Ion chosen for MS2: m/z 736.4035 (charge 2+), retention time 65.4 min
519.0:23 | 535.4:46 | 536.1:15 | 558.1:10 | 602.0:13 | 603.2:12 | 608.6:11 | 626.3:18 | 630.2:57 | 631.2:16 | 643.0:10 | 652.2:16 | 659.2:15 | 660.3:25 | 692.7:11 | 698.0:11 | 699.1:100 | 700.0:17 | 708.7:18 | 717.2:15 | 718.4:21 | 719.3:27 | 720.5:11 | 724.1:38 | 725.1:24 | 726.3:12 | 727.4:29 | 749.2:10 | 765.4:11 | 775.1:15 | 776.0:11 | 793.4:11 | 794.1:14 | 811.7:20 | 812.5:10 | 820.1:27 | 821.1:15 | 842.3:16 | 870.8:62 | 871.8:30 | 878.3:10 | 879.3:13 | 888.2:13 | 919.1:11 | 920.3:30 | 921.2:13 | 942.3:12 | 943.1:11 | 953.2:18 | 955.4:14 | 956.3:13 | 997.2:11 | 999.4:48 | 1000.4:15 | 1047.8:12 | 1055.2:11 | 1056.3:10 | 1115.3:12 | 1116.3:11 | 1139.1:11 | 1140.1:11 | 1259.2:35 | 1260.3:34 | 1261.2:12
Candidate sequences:
* IVSGPVVAMVWEGK 0.95
Modified residues: none
Elemental formula: C68H110N16O18S
Calculated monoisotopic mass: 1470.7905 Da
Error: +1.3 ppm
Backbone bonds with an ion: 6 of 13
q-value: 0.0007
Neutral mass: 1470.792 Da
Termini: one end was not made by the enzyme
Annotation: 630.2 = y12++, 1259.2 = y12+, 1260.3 = y12+ 13C, 727.4 = parent-H2O++, 820.1 = y7+, 519.0 = y4+, 953.2 = b10+, 652.2 = b7+, 821.1 = y7+ 13C, 1115.3 = y10+, 919.1 = y8+, 749.2 = y6+, 558.1 = y10++

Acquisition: Digest: trypsin. Peptides were fragmented with CID. The fragment scans are low resolution (about ±0.5 m/z).